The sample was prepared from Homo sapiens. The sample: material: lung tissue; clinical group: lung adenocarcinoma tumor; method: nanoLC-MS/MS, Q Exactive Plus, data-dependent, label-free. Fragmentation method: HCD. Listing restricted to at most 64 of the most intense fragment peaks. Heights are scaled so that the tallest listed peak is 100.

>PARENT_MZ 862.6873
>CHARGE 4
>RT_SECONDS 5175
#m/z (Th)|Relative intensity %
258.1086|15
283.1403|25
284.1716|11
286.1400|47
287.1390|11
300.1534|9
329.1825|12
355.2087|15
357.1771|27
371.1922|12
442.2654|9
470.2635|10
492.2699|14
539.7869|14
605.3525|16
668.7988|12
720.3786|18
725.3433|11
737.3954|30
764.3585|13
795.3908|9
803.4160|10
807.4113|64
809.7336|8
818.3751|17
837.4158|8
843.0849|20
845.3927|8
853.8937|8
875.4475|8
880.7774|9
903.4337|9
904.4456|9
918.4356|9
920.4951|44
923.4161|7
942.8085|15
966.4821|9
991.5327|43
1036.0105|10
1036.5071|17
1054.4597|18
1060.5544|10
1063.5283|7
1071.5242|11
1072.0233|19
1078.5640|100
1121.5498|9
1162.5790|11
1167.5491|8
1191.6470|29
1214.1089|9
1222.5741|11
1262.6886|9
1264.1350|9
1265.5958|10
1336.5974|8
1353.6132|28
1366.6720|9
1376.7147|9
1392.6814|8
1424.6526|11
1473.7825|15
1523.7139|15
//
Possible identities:
  HGKKVADALTN(+0.98)AVAHVDDMPNALSALSDLHAHK	0.90
  HGKKVADALTNAVAHVDDMPNALSALSDLHAHK selected as M+1	0.05
Either deamidation, or the instrument picked a heavier isotope.
Chemical formula: C148H239N45O48S; Mass error: -4.8 ppm; Matched intensity: 60%; Cleavages seen: 16 of 32; Species: Homo sapiens; Measured neutral mass: 3446.720 Da; Order not shown by the fragments: H1-T10, N11-V13, H15-M19, H32-K33
Annotation for the leading candidate:
y2 +HK 284.1716
y3 +A 355.2087
y4 +H 492.2699
y5 +L 605.3525
y6 +D 720.3786
y7 +S 807.4113
y8 +L 920.4951
y9 +A 991.5327
y10 +S 1078.5640
y10++ 539.7869
y11 +L 1191.6470
y12 +A 1262.6886
y14 +PN 1473.7825
y14++ 737.3954
y19++ 1036.0105
y20++ +A 1071.5242
y23+++ +N(+0.98)AV 809.7336
b20++ 1036.5071
y10-H2O 1060.5544
internal-ADA 258.1086
internal-PNA 283.1403
internal-VAD 286.1400
internal-DAL 300.1534
internal-VADA 357.1771
internal-ADAL 371.1922
y20++ isotope 1072.0233